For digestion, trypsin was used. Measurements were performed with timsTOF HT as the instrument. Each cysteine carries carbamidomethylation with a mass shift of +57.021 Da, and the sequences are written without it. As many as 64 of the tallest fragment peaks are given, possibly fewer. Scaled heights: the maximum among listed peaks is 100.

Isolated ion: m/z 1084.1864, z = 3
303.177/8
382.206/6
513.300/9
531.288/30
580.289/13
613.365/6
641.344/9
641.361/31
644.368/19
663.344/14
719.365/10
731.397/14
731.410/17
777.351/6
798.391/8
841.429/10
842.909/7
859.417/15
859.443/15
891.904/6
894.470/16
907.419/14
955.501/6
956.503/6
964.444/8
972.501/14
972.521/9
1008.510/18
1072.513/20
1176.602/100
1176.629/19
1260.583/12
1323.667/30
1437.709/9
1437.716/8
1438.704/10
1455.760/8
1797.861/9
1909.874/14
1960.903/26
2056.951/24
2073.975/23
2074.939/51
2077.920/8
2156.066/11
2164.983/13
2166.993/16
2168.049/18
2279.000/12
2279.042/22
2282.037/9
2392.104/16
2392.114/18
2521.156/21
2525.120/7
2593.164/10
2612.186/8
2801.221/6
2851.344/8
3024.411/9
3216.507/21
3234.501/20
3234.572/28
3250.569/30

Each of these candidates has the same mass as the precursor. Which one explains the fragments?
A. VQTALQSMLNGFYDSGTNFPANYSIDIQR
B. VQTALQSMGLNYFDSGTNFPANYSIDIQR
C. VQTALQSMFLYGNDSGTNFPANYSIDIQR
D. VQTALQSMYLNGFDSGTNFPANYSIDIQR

The answer is A. Matched b and y ions stand at 22 for A, 18 for B, 18 for C and 18 for D.

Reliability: 0.85
Other contenders: VQTALQAM[Oxidation]LNGFYDSGTNFPANYSIDIQR [0.10]
Peak annotations, assuming the first:
y2	303.177
b4-H2O	382.206
b5	513.300
y4	531.288
y10-NH3(2+)	580.289
a6	613.365
b6	641.361
y5	644.368
y12(2+)	719.365
y6	731.410
y14(2+)	798.391
b8-H2O	841.429
b8	859.443
y7	894.470
b9-NH3	955.501
b9-NH3 M+1	956.503
b9	972.521
y8	1008.510
y10	1176.602
y11	1323.667
y12	1437.709
y12 M+1	1438.704
y16	1797.861
b18-H2O	1909.874
y17	1960.903
b19-H2O	2056.951
b19	2074.939
y19	2164.983
y20	2279.042
y21	2392.114
y23-NH3	2593.164
y25	2851.344